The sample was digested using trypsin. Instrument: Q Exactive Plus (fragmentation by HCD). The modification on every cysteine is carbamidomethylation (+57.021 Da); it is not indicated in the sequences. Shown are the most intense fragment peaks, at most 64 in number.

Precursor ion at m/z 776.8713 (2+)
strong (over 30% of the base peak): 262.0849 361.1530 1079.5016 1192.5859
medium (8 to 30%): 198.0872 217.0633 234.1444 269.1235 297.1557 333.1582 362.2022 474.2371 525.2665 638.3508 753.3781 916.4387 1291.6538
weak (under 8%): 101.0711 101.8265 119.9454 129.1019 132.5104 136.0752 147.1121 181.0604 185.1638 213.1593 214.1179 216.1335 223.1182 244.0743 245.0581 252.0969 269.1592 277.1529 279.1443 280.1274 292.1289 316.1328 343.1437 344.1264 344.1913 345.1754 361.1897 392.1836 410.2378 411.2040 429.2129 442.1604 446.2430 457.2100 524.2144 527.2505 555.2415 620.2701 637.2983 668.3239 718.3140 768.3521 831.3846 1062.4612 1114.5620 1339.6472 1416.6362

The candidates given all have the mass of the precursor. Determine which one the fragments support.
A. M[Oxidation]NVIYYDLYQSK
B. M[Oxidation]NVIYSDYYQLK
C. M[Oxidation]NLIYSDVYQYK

A, sequence M[Oxidation]NVIYYDLYQSK. Matches (b and y ions) = 14 for A, 9 for B and 3 for C.

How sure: 0.99
Assignments: {"147.1121": "y1", "234.1444": "y2", "362.2022": "y3", "525.2665": "y4", "638.3508": "y5", "753.3781": "y6", "916.4387": "y7", "1079.5016": "y8", "1192.5859": "y9", "1291.6538": "y10", "262.0849": "b2", "361.1530": "b3", "474.2371": "b4", "637.2983": "b5", "129.1019": "y1-H2O", "216.1335": "y2-H2O", "344.1913": "y3-H2O", "345.1754": "y3-NH3", "198.0872": "b2-CH4SO", "244.0743": "b2-H2O", "245.0581": "b2-NH3", "297.1557": "b3-CH4SO", "343.1437": "b3-H2O", "344.1264": "b3-NH3", "410.2378": "b4-CH4SO", "457.2100": "b4-NH3", "620.2701": "b5-NH3", "333.1582": "a3", "446.2430": "a4", "768.3521": "prec-NH3++", "185.1638": "internal VI-CO", "213.1593": "internal VI", "214.1179": "internal NV", "277.1529": "internal IY", "292.1289": "internal YQ", "392.1836": "internal YDL", "442.1604": "internal YYD", "555.2415": "internal IYYD", "101.0711": "Q immonium", "136.0752": "Y immonium"}